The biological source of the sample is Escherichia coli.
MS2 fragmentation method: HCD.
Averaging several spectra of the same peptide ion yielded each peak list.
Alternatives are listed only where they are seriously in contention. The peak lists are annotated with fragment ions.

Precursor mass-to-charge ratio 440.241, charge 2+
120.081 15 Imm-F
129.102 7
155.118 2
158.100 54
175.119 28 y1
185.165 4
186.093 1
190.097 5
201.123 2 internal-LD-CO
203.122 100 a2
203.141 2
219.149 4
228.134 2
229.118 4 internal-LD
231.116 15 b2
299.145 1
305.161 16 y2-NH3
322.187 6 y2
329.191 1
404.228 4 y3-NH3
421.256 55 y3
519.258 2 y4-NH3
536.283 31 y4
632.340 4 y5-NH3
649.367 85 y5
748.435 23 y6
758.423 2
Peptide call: MVLDVFR
Chance of being right: 0.99
Calculated mass: 878.4684 Da; Matched intensity: 82%; Order taken from the database: none